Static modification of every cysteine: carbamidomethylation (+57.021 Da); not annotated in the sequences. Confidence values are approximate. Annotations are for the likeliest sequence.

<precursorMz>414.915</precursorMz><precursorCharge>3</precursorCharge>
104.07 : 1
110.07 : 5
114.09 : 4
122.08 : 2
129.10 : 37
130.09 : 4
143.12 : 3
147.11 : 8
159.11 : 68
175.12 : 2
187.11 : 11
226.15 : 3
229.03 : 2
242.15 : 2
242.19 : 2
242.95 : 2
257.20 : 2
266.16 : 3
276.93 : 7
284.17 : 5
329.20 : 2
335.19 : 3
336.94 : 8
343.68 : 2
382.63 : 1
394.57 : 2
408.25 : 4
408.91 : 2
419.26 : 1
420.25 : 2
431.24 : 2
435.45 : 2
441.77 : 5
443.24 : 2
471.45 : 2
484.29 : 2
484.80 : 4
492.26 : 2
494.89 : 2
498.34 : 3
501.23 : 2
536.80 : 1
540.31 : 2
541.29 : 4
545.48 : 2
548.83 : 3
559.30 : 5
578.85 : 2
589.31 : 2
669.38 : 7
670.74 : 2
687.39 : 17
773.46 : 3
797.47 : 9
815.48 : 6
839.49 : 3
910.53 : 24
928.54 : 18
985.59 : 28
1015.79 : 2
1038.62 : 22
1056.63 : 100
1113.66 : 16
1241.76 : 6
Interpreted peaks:
ion	m/z
immonium H	110.07
y1-H2O	129.10
y1-NH3	130.09
y1	147.11
a2	159.11
b2	187.11
int(AGL)	242.15
int(LK)	242.19
int(KK)	257.20
y2-H2O	266.16
y2	284.17
y8+++	329.20
y6++	408.25
precursor-H2O+++	408.91
y3	431.24
int(LKKQ)	498.34
y4-H2O	541.29
y4	559.30
y5	687.39
y6	815.48
y8	985.59
y9	1056.63
Interpretation: SVAGLKKQFHK [99%]
Mods: none
Formula: C57H95N17O14
Precursor neutral mass: 1241.723 Da
Order not shown by the fragments: S1-V2, G4-L5

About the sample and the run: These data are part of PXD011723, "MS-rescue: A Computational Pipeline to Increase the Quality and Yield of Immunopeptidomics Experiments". The sample was sourced from Homo sapiens. The experiment did not involve protease digestion of the sample. Data acquired on Orbitrap Fusion Lumos.